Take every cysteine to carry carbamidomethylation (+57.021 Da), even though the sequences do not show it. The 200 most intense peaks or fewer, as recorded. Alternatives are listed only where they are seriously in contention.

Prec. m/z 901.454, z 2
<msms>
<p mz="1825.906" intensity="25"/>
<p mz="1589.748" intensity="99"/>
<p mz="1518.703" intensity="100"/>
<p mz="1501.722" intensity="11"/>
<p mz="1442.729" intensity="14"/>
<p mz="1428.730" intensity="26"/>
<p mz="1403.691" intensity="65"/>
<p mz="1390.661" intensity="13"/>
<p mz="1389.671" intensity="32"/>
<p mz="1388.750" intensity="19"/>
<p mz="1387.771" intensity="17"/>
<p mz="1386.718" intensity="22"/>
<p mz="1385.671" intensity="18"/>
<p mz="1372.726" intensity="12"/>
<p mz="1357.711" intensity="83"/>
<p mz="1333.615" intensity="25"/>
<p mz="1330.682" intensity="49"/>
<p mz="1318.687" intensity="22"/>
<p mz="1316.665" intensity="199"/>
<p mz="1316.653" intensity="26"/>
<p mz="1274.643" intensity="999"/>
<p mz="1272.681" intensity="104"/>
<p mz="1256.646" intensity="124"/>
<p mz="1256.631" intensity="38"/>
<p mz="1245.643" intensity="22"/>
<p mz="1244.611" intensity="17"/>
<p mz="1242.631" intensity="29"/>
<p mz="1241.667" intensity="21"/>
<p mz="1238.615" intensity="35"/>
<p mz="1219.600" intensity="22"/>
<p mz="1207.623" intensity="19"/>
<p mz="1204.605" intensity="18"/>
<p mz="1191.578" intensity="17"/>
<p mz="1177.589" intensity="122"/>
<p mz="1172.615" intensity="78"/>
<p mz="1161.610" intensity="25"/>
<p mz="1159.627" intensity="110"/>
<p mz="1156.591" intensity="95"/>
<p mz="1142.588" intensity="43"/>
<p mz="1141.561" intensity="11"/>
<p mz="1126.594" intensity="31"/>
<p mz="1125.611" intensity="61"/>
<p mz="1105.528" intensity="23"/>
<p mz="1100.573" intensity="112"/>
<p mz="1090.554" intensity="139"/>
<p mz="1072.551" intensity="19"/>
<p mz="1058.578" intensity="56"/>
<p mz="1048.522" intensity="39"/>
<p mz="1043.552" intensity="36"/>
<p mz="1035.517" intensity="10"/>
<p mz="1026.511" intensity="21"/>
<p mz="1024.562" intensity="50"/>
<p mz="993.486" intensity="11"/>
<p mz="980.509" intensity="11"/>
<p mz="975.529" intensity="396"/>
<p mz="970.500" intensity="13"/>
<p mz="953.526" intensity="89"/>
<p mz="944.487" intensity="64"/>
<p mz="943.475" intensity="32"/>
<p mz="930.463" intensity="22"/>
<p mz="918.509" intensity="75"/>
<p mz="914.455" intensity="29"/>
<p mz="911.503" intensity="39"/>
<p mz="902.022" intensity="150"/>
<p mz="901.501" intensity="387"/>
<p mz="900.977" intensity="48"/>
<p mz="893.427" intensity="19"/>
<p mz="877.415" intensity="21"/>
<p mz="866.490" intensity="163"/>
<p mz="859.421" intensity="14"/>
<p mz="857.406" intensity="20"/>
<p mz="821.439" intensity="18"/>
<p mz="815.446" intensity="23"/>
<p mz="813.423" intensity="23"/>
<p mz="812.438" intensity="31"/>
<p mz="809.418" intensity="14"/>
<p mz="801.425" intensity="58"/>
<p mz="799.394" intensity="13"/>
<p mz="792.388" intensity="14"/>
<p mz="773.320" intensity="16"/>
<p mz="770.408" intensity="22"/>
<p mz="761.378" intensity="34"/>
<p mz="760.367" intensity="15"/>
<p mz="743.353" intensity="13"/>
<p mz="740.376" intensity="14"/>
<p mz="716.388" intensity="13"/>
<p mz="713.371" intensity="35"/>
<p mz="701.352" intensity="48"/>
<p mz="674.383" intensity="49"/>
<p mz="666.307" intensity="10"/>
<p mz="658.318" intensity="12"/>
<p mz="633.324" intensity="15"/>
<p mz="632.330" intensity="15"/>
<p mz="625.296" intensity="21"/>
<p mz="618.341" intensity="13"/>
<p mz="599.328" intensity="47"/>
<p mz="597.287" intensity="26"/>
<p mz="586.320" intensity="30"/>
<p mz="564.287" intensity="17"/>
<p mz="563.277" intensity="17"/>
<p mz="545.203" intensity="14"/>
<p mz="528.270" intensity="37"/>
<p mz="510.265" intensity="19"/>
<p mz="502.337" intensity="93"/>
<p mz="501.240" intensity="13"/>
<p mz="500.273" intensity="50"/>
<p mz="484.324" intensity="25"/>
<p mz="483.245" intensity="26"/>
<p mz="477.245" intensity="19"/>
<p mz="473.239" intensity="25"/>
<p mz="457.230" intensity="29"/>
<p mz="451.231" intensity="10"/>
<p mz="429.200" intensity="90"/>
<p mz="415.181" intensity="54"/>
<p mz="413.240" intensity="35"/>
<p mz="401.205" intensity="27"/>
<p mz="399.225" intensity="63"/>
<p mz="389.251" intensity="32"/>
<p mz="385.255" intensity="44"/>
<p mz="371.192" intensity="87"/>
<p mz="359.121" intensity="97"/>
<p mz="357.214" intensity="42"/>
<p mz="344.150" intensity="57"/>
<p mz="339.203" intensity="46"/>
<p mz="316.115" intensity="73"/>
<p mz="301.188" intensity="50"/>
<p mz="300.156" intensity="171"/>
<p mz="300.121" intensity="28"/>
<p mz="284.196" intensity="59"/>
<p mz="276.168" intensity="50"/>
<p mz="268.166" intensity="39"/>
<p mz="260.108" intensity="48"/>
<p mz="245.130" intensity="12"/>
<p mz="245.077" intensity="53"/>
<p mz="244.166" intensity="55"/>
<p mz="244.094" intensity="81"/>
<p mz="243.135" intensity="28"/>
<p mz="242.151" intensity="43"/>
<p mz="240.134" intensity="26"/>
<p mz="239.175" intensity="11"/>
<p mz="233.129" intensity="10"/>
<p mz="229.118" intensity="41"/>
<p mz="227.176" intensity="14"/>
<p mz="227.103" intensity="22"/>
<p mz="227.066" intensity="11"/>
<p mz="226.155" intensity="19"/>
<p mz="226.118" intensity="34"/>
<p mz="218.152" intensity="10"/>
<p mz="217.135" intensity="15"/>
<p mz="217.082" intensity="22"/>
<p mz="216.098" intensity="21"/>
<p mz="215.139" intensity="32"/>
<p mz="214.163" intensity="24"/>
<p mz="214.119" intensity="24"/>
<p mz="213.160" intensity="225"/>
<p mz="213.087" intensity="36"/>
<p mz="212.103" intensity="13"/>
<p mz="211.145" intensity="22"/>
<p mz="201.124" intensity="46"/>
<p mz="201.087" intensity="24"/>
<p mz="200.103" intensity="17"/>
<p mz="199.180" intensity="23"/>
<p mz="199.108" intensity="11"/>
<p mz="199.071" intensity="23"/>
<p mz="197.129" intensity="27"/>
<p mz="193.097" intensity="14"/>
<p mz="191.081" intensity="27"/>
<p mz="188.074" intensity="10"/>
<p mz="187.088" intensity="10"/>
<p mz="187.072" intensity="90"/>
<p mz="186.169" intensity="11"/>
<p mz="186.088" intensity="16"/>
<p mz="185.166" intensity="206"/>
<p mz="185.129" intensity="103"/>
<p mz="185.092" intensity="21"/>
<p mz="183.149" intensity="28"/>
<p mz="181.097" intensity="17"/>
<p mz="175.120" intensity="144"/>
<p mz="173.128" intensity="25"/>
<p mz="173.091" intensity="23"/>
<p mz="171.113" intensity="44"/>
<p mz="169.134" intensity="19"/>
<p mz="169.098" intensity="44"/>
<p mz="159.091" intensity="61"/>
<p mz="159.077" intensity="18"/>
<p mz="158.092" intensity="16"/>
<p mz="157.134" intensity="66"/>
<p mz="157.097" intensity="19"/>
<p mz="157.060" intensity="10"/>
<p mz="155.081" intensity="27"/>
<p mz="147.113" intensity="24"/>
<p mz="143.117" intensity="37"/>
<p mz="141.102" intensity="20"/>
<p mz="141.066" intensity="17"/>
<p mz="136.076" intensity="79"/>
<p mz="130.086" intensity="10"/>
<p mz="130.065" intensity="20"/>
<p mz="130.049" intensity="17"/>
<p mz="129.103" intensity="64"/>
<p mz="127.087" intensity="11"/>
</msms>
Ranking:
1. VLADEPSDGPFGDLLTR, firm
Modified residues: none
Formula: C79H124N20O28
Bond coverage: 13 of 16
Source protein: HTH-type transcriptional regulator RutR (rutR3, A0ABY3Z8U5)
Location: 213-229
Species: Streptomyces rimosus
Observed mass: 1800.893 Da
Order not fixed by the main ion series: V1-L2, P10-F11, G12-D13
Assigned peaks:
* 127.09 = internal GP-CO
* 155.08 = internal GP
* 157.10 = internal PS-CO
* 157.13 = internal LA-CO
* 158.09 = y1-NH3
* 159.08 = internal AD-CO
* 175.12 = y1
* 185.09 = internal PS
* 185.13 = internal LA
* 185.17 = a2
* 186.17 = a2 isotope
* 187.07 = internal AD
* 188.07 = internal AD isotope
* 197.13 = internal LT-H2O
* 199.11 = internal EP-CO
* 199.18 = internal LL-CO
* 201.12 = internal DL-CO
* 213.16 = b2
* 214.16 = b2 isotope
* 215.14 = internal LT
* 217.08 = internal DE-CO
* 217.14 = internal PF-CO
* 227.07 = internal DE-H2O
* 227.10 = internal EP
* 227.18 = internal LL
* 229.12 = internal DL
* 245.08 = internal DE
* 245.13 = internal PF
* 276.17 = y2
* 284.20 = b3
* 300.12 = internal PSD
* 300.16 = internal LAD
* 316.12 = internal ADE
* 389.25 = y3
* 399.23 = b4
* 429.20 = internal LADE
* 484.32 = y4-H2O
* 500.27 = a5
* 502.34 = y4
* 528.27 = b5
* 674.38 = y6
* 918.51 = y8
* 975.53 = y9
* 1072.55 = y10-H2O
* 1090.55 = y10
* 1177.59 = y11
* 1256.63 = y12-H2O
* 1274.64 = y12
* 1385.67 = y13-H2O
* 1403.69 = y13
* 1518.70 = y14
* 1589.75 = y15

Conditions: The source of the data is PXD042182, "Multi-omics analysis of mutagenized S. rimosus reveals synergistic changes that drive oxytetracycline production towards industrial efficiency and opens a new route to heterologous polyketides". organism=Streptomyces rimosus subsp. rimosus. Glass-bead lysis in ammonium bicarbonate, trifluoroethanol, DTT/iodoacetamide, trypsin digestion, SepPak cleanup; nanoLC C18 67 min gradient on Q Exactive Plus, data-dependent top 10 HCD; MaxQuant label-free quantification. Recorded for this sample: material: cells. The proteins were cleaved with trypsin. Charge deconvolution was applied to those fragments whose charge was readable.